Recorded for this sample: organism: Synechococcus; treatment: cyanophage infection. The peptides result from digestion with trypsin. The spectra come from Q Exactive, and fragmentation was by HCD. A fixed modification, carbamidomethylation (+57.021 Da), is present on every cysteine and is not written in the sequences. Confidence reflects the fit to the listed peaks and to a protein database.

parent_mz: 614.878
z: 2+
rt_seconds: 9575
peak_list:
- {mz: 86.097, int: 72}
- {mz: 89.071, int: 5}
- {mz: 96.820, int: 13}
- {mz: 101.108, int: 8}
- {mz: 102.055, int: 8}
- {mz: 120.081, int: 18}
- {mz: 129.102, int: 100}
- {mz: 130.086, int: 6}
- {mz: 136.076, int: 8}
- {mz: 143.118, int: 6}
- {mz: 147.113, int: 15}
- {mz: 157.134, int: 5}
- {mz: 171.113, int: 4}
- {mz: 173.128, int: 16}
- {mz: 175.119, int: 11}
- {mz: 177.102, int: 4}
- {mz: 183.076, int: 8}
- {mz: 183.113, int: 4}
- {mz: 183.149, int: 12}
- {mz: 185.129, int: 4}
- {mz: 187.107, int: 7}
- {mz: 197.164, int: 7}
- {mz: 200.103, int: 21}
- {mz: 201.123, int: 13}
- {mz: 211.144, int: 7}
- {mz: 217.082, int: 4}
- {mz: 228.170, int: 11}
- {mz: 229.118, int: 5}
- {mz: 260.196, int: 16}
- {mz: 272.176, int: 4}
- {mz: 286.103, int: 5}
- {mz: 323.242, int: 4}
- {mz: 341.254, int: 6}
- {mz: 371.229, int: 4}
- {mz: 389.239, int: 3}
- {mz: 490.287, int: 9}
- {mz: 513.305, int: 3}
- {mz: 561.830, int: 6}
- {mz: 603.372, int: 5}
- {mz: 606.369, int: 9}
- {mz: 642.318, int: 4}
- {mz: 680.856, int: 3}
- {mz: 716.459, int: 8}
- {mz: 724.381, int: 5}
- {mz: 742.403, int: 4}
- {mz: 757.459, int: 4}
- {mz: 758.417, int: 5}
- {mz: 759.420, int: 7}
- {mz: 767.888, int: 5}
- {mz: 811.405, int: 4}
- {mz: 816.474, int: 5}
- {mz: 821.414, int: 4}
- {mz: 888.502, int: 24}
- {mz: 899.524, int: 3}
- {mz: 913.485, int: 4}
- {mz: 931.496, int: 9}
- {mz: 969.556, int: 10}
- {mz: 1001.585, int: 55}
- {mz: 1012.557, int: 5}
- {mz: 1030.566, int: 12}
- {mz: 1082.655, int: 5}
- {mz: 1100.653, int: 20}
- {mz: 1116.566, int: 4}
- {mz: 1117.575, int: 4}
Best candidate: KVLGDLLTELK
Assignment confidence: confident
Mods: none | Molecular formula: C56H101N13O17 | Theoretical neutral mass: 1227.7438 Da | Matched intensity: 62% | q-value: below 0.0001 | Neutral mass: 1227.741 Da
Peak annotations:
| m/z | ion |
|---|---|
| 86.097 | imm. L/I |
| 101.108 | a1+ |
| 102.055 | imm. E |
| 129.102 | y1-H2O+ |
| 130.086 | y1-NH3+ |
| 143.118 | int(LG-CO) |
| 147.113 | y1+ |
| 171.113 | int(LG) |
| 201.123 | int(DL-CO) |
| 211.144 | b2-NH3+ |
| 228.170 | b2+ |
| 229.118 | int(DL) |
| 260.196 | y2+ |
| 323.242 | b3-H2O+ |
| 341.254 | b3+ |
| 371.229 | y3-H2O+ |
| 389.239 | y3+ |
| 490.287 | y4+ |
| 513.305 | b5+ |
| 603.372 | y5+ |
| 606.369 | p-NH3++ |
| 716.459 | y6+ |
| 888.502 | y8+ |
| 969.556 | b9+ |
| 1001.585 | y9+ |
| 1100.653 | y10+ |